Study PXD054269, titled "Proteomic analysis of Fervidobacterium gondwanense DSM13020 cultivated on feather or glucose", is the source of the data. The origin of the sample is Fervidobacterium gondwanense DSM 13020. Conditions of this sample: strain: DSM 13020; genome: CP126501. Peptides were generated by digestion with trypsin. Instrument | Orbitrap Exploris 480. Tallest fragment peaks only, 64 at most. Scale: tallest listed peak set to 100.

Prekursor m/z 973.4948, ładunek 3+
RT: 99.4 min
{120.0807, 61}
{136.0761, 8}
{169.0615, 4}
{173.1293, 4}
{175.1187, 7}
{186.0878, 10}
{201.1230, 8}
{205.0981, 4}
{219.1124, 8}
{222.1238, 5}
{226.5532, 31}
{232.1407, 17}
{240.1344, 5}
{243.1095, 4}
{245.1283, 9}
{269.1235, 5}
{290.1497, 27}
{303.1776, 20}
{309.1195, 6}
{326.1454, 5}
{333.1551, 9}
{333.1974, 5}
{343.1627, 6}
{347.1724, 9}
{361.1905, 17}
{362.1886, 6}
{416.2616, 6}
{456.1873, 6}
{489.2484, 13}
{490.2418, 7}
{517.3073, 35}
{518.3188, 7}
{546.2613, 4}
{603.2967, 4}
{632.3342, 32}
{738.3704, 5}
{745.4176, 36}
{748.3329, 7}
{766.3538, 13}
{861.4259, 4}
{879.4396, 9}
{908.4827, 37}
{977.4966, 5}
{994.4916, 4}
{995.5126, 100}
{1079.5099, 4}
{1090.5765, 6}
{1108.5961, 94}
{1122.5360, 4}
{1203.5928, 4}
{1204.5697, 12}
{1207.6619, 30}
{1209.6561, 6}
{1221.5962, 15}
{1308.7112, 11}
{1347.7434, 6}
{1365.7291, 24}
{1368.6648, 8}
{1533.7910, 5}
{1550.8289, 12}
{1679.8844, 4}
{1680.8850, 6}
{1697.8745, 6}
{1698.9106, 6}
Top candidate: AAFAQGGYLNDIFGQGTVLSYIDTIAGR, 0.99
Mods: none; Formula: C132H200N34O41; Mass error: +0.5 ppm; Backbone bonds with an ion: 22 of 27; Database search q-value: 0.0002; From protein: Carbohydrate ABC transporter substrate-binding protein, CUT1 family (SAMN02745226_01350, A0A1M7SYG6); Species: Fervidobacterium gondwanense; Residues the ladder does not order: A1-F3, N10-I12, G14-Q15
Ions assigned: imm F 120.0807; imm Y 136.0761; internal-TV-CO 173.1293; y1 175.1187; internal-QG 186.0878; internal-TV 201.1230; internal-FG 205.0981; internal-AF 219.1124; y2 232.1407; internal-QGG 243.1095; b3 290.1497; y3 303.1776; internal-FGQ 333.1551; internal-LND 343.1627; internal-FAQ 347.1724; b4 361.1905; y4 416.2616; b5 489.2484; y5 517.3073; b6 546.2613; b7 603.2967; y6 632.3342; y7 745.4176; b8-H2O 748.3329; b8 766.3538; b9-H2O 861.4259; b9 879.4396; y8 908.4827; y9-H2O 977.4966; y9 995.5126; y10-H2O 1090.5765; y10 1108.5961; b12-H2O 1203.5928; b12-NH3 1204.5697; y11 1207.6619; b12 1221.5962; y12 1308.7112; y13-H2O 1347.7434; y13 1365.7291; b13 1368.6648; y15-NH3 1533.7910; y15 1550.8289; y16-H2O 1679.8844; y16-NH3 1680.8850; y16 1697.8745